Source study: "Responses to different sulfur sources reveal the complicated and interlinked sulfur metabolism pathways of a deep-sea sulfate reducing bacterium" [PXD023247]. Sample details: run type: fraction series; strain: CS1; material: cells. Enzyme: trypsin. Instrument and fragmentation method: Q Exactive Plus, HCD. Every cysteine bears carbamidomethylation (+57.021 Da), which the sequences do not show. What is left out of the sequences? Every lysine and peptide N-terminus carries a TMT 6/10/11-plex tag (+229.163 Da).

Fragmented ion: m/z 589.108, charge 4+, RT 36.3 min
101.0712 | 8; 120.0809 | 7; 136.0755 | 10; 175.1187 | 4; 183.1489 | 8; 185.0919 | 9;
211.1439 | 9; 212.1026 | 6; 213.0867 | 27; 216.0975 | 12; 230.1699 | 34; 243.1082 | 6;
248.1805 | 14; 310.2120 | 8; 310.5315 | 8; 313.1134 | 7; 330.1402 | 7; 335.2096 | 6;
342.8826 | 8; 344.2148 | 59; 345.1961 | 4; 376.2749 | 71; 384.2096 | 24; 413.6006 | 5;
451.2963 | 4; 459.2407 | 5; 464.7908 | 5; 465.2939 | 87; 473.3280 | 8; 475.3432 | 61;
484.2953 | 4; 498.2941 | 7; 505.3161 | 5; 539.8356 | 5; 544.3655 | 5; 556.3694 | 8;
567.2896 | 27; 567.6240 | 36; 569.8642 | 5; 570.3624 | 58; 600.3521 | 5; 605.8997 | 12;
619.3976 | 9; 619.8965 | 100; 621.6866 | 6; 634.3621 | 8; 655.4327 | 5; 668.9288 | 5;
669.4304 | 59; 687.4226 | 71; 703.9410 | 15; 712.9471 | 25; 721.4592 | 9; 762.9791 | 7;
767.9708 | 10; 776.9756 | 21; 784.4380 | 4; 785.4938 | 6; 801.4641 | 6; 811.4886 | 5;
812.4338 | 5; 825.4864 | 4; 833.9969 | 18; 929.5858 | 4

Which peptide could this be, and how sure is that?
DNLKPLVVSQNPDVK (99%)

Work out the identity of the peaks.
101.0712 = immonium Q, 183.1489 = int PL-CO, 185.0919 = int PD-CO, 211.1439 = int PL, 212.1026 = int NP, 213.0867 = int PD, 216.0975 = int SQ, 230.1699 = cleaved tag, 243.1082 = int QN, 310.2120 = int PLV, 330.1402 = int SQN, 335.2096 = y4-H2O 2+, 344.2148 = y4 2+, 345.1961 = b1, 376.2749 = y1, 459.2407 = b2, 465.2939 = b4 2+, 475.3432 = y2, 570.3624 = b6 2+, 619.8965 = b7 2+, 669.4304 = b8 2+, 687.4226 = y4, 703.9410 = b9-H2O 2+, 712.9471 = b9 2+, 767.9708 = b10-H2O 2+, 776.9756 = b10 2+, 784.4380 = y5-NH3, 801.4641 = y5, 825.4864 = b11-NH3 2+, 833.9969 = b11 2+, 929.5858 = b4

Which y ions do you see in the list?
y1, y2, y4 and y5.

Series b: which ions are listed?
b1, b2, b4, b6, b7, b8, b9, b10 and b11.

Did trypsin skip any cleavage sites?
It has none.